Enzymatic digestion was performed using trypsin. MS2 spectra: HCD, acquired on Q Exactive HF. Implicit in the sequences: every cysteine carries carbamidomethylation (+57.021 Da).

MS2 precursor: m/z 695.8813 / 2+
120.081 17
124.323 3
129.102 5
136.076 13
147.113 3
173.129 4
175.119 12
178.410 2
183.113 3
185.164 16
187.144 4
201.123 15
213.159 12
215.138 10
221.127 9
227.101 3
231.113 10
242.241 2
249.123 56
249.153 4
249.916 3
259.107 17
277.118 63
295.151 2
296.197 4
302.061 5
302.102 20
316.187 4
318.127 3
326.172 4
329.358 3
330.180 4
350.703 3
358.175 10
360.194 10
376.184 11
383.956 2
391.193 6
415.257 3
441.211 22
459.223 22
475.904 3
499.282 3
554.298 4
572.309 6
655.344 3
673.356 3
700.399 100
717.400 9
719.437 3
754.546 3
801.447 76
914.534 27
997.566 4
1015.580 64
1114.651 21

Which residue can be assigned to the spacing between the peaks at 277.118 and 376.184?
The distance between the peaks is 99.066, which fits the residue mass of valine (V), 99.068.

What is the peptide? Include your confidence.
EFVTLTPVISER, confident

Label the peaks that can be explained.
y6 (700.399), y7 (801.447), y9 (1015.580), b2 (277.118), a2 (249.123), y8 (914.534), b4-H2O (459.223), y10 (1114.651), F immonium (120.081), b2-H2O (259.107), int. VI-CO (185.164), int. VT (201.123), int. VI (213.159), y1 (175.119), b3 (376.184), b3-H2O (358.175), int. TL (215.138), b5-H2O (572.309), y3 (391.193), int. TLT (316.187), int. VT-CO (173.129), int. TL-CO (187.144), y9-H2O (997.566), y6++ (350.703), b6-H2O (673.356), y9-H2O++ (499.282), int. VT-H2O (183.113), int. VTLT (415.257)

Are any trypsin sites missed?
No, none.